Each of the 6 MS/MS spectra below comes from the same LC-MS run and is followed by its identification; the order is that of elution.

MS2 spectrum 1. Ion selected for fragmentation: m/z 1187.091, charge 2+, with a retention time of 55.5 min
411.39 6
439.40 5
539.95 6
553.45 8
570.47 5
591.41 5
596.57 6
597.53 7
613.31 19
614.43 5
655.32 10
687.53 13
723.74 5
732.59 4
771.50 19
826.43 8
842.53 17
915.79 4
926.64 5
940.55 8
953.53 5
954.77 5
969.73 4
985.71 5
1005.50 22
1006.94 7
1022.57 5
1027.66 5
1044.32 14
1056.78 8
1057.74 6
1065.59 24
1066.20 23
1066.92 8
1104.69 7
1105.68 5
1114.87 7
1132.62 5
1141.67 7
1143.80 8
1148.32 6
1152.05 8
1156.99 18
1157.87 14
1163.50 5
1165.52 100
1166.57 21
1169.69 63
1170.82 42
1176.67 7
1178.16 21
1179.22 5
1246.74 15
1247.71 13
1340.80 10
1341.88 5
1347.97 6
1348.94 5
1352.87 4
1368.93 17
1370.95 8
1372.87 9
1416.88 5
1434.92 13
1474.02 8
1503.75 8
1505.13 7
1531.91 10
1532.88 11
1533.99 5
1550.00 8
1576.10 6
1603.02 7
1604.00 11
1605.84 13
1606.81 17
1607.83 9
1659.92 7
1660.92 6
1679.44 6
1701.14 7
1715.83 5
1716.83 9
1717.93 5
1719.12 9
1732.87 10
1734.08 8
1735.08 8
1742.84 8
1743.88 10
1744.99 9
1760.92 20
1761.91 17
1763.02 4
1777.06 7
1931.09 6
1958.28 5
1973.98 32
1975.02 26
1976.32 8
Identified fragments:
1973.98: y22
1975.02: y22 iso1
1065.59: y23++
1005.50: y11
1178.16: parent-H2O++
1760.92: b18
613.31: y7
771.50: y9
842.53: y10
1368.93: b14
1761.91: b18 iso1
1246.74: y14
1605.84: y18
1247.71: y14 iso1
1434.92: y16
1532.88: b15 iso1
1531.91: b15
1743.88: b18-NH3
655.32: b6
1340.80: a14
1719.12: y19
1744.99: b18-NH3 iso1
1742.84: b18-H2O
1603.02: b16
1104.69: y12
1659.92: b17
1660.92: b17 iso1
1105.68: y12 iso1
1416.88: y16-H2O
570.47: a5
614.43: y7 iso1
Top hit: NERPTGIGNSTAAVYAGTPGAGGVR
Assignment confidence: 0.99

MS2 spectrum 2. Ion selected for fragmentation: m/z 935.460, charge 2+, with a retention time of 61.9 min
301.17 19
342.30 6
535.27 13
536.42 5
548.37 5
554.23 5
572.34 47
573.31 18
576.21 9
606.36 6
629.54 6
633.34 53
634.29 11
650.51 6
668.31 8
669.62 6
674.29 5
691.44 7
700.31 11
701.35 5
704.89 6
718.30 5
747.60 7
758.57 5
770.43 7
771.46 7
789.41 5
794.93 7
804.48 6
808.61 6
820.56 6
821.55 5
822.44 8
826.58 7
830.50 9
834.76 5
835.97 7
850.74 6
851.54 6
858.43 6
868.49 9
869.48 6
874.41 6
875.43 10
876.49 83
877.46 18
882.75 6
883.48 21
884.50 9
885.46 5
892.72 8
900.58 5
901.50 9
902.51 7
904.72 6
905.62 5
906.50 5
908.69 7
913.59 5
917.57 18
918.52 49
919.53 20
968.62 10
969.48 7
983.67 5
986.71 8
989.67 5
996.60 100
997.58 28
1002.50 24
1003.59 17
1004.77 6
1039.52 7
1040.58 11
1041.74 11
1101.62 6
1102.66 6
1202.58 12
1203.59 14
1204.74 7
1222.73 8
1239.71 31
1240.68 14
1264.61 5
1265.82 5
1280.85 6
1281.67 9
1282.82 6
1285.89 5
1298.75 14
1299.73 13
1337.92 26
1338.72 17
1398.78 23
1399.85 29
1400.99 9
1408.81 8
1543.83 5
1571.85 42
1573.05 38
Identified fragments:
572.34: y5
1002.50: y10
1398.78: y14
883.48: y9-H2O
573.31: y5 iso1
1003.59: y10 iso1
1298.75: b14
1299.73: b14 iso1
1202.58: y12
700.31: y7
884.50: y9-H2O iso1
901.50: y9
1281.67: b14-NH3
868.49: b9
668.31: b7
902.51: y9 iso1
1282.82: b14-NH3 iso1
1101.62: y11
650.51: b7-H2O
701.35: y7 iso1
554.23: y5-H2O
Top hit: VGDEAPVTVTSNGAPGGWR
Assignment confidence: 0.90

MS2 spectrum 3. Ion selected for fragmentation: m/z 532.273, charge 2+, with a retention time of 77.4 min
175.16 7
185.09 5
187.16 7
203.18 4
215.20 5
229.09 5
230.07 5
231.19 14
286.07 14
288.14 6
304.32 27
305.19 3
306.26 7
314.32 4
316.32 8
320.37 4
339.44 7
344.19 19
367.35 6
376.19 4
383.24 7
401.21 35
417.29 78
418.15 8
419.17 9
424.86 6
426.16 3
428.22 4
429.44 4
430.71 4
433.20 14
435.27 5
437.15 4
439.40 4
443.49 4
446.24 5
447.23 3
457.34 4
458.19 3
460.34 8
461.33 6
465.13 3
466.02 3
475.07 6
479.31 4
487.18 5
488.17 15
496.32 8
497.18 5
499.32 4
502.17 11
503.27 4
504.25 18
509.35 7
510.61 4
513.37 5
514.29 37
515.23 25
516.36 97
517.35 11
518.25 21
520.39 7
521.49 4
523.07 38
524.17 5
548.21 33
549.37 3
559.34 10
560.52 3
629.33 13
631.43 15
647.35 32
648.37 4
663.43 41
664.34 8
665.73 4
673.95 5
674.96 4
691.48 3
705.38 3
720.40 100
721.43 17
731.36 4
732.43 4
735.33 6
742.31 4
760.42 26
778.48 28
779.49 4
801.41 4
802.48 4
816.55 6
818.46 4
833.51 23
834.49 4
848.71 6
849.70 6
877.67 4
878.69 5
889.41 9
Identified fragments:
720.40: y6
516.36: y4
417.29: y3
663.43: y5
523.07: parent-H2O++
401.21: b4
548.21: b5
647.35: b6
304.32: y2
760.42: b7
833.51: y7
344.19: b3
721.43: y6 iso1
231.19: b2
629.33: b6-H2O
517.35: y4 iso1
889.41: b8
316.32: a3
418.15: y3 iso1
664.34: y5 iso1
383.24: b4-H2O
175.16: y1
816.55: y7-NH3
648.37: b6 iso1
203.18: a2
834.49: y7 iso1
499.32: y4-NH3
549.37: b5 iso1
Top hit: DDLGFVLER
Assignment confidence: 0.99

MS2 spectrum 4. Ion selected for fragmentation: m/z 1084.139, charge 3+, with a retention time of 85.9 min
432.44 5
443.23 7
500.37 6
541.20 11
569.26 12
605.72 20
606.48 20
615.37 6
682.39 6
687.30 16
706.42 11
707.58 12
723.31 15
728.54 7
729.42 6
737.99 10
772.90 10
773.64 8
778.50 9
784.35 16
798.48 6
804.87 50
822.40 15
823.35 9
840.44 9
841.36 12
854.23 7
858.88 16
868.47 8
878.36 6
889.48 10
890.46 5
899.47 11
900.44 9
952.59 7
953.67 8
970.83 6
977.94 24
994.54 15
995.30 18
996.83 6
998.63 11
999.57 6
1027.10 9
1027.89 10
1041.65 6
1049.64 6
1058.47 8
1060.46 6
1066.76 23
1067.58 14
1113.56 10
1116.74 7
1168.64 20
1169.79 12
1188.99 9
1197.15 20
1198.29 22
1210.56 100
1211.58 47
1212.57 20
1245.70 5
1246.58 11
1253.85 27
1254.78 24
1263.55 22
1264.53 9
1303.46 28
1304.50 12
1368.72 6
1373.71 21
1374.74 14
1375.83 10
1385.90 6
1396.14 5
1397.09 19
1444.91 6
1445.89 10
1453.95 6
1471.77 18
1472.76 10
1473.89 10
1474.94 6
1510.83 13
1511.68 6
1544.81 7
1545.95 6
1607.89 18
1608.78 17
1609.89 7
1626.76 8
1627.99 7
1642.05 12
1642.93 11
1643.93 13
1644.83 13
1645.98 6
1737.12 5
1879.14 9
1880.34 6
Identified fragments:
1210.56: y11
1211.58: y11 iso1
1303.46: y23++
1253.85: y22++
1263.55: b12
1373.71: y12
1197.15: y21++
784.35: y7
687.30: y12++
994.54: y18++
822.40: b16++
1374.74: y12 iso1
1643.93: b16
1644.83: b16 iso1
841.36: b9-NH3
1246.58: b12-NH3
998.63: y9
899.47: y8
541.20: y5
1113.56: y10
889.48: y16++
772.90: b15++
840.44: b9-H2O
1264.53: b12 iso1
1544.81: b15
443.23: b5-NH3
1545.95: b15 iso1
798.48: y21+++
999.57: y9 iso1
1396.14: y25++
Top hit: AC(cam)GGNGEVLC(cam)NMPLAVYAYPDVDQDGHGDR
Assignment confidence: 0.99

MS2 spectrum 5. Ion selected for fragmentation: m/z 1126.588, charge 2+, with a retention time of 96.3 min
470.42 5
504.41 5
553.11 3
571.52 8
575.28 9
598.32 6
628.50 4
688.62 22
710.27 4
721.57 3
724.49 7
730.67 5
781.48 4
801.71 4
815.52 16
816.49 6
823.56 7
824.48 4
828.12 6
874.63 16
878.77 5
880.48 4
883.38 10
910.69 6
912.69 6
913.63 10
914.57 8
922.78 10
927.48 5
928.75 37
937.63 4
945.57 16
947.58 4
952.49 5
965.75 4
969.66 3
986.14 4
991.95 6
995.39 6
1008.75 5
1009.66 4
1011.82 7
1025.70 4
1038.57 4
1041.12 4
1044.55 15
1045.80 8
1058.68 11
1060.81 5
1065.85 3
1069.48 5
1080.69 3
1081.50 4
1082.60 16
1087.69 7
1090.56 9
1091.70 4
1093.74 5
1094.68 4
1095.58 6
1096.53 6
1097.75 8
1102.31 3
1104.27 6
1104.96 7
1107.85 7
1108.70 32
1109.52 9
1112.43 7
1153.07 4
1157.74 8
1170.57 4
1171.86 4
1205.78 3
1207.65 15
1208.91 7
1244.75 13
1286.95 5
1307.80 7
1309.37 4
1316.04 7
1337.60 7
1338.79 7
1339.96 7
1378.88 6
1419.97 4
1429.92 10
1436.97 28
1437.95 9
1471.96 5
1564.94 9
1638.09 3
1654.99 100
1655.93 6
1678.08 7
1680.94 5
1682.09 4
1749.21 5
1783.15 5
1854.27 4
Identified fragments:
1654.99: y15
688.62: y6
874.63: y7
945.57: y8
1244.75: y11
1058.68: y9
1429.92: y13
575.28: y5
1564.94: b15
1678.08: b16
823.56: b8
1307.80: b13
1655.93: y15 iso1
1378.88: b14
828.12: y15++
470.42: b5
504.41: y4
1008.75: b10
1783.15: y16
937.63: b9
824.48: b8 iso1
Top hit: GLVEAQPQNADALAWLAETVR
Assignment confidence: 0.99

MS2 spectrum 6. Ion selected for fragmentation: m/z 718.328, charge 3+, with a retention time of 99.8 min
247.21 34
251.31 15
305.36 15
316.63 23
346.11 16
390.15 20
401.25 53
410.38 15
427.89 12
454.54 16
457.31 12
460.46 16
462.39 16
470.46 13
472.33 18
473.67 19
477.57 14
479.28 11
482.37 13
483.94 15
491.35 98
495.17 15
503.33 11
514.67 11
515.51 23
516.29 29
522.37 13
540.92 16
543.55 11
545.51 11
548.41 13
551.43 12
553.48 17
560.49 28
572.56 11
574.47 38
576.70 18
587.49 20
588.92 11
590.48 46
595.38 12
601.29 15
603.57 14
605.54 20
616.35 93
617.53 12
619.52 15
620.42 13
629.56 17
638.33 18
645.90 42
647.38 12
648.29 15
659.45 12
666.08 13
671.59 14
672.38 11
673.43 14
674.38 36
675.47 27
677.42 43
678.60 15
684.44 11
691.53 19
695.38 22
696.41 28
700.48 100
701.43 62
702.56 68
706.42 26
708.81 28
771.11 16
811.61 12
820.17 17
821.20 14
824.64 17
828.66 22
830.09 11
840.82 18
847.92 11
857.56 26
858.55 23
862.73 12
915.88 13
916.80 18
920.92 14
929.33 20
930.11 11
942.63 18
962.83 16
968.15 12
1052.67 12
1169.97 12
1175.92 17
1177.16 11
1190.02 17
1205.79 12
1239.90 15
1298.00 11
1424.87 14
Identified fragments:
616.35: y5
401.25: y3
677.42: b11++
695.38: b6
820.17: b14++
495.17: b4
551.43: y9++
617.53: y5 iso1
830.09: y14++
Top hit: DYDTTVEDLWDALTNPER
Assignment confidence: 0.98

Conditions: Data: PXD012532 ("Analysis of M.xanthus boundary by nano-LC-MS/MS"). The sample is from Myxococcus xanthus DK 1622. Proteomics of Myxococcus xanthus colony boundaries formed between wild-type DK1622 and the incompatible immunity mutant ΔMXAN_0049 on agar plates. Cells from the boundary zone are compared with cells from non-boundary interaction zones (DK1622 against DK1622 and ΔMXAN_0049 against ΔMXAN_0049), with three biological replicates each. Experimental condition: strain: DK1622; material: colony cells from interaction zone; medium: CTT agar (1.5%); pairing: wild type with wild type (non-boundary); genotype: wild type. Peptides were produced with trypsin as the protease. The fragmentation method was CID, and the measurements were made on LTQ Orbitrap Velos. Fragment tolerance: 0.5 m/z.